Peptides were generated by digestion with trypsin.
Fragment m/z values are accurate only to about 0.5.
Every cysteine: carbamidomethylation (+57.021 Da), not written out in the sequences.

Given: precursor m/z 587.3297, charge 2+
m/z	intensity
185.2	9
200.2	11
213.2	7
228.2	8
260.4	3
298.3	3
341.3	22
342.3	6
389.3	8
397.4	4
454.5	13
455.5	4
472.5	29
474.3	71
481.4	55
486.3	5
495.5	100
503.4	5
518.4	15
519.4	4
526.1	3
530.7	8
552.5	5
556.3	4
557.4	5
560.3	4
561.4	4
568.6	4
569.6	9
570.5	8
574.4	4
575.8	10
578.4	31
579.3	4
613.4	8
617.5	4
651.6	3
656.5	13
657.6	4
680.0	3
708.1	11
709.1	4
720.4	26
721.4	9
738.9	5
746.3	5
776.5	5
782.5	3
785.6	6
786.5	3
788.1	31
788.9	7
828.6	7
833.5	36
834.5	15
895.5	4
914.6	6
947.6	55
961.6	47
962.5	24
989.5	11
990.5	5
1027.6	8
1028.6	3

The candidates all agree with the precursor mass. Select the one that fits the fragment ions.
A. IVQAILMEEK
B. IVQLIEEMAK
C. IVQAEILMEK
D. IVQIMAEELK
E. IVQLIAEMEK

Candidate D: IVQIMAEELK. Number of matched b and y ions: 7 for A, 9 for B, 7 for C, 15 for D and 9 for E.

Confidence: 99%
Explained peaks:
260.4 → y2 +LK
389.3 → y3 +E
518.4 → y4 +E
720.4 → y6 +MA
833.5 → y7 +I
961.6 → y8 +Q
481.4 → y8^2
530.7 → y9^2 +V
213.2 → b2 +IV
341.3 → b3 +Q
454.5 → b4 +I
656.5 → b6 +MA
785.6 → b7 +E
914.6 → b8 +E
1027.6 → b9 +L
472.5 → y8-18^2
185.2 → a2
557.4 → a5
578.4 → precursor-18^2
455.5 → b4+i
519.4 → y4+i
657.6 → b6+i
721.4 → y6+i
786.5 → b7+i
834.5 → y7+i
962.5 → y8+i
1028.6 → b9+i